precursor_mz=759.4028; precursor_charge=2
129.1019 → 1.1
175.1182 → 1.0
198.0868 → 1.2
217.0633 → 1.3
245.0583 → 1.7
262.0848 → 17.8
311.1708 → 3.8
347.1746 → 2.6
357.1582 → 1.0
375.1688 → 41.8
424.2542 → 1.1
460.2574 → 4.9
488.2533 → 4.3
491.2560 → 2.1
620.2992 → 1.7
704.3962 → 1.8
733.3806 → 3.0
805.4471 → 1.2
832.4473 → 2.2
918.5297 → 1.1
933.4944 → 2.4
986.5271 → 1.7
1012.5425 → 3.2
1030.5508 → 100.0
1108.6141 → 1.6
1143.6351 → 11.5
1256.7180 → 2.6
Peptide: M[+15.9949]NLIPTVIETTNR
Conf.: 99%
Modifications: oxidation on M1
Molecular formula: C64H112N18O22S
Theoretical neutral mass: 1516.7919 Da
Explained intensity: 96%
Bonds covered: 9 of 12
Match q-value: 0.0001
Organism: Staphylococcus aureus
Peaks accounted for: [(175.12, "y1"), (198.09, "b2-CH4SO"), (245.06, "b2-NH3"), (262.08, "b2"), (311.17, "b3-CH4SO"), (347.17, "a3"), (357.16, "b3-H2O"), (375.17, "b3"), (424.25, "b4-CH4SO"), (460.26, "a4"), (488.25, "b4"), (491.26, "y4"), (620.30, "y5"), (733.38, "y6"), (832.45, "y7"), (933.49, "y8"), (1012.54, "y9-H2O"), (1030.55, "y9"), (1143.64, "y10"), (1256.72, "y11")]

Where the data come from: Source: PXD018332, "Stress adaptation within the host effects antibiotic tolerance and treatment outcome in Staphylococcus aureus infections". Species sampled: Staphylococcus aureus. Conditions of this sample: extract: insoluble protein fraction, trypsin digest. Cleaved with trypsin. Instrument = Q Exactive.